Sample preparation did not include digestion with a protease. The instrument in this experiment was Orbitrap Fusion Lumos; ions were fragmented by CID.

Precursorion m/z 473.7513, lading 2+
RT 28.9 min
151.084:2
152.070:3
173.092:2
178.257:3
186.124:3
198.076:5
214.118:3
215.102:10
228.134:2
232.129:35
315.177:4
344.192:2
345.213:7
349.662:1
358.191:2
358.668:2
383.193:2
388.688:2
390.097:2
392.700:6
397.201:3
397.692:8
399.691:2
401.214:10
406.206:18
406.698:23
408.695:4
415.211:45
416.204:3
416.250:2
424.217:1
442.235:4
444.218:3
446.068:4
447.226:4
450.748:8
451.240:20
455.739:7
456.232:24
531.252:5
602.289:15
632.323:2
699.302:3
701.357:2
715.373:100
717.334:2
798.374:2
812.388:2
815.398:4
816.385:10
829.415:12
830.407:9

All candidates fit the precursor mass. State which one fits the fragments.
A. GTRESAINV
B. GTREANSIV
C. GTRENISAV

The answer is A. Matched b and y ion counts: 12 for A, 6 for B and 5 for C.

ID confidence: 0.99
Fragment matches: 214.118 [y2-H2O], 215.102 [y2-NH3], 228.134 [int. IN], 232.129 [y2], 315.177 [b3], 345.213 [y3], 358.191 [b7^2], 406.206 [b8-H2O^2], 406.698 [b8-NH3^2], 415.211 [b8^2], 416.250 [y4], 444.218 [b4], 531.252 [b5], 602.289 [b6], 632.323 [y6], 715.373 [b7], 812.388 [b8-NH3], 829.415 [b8]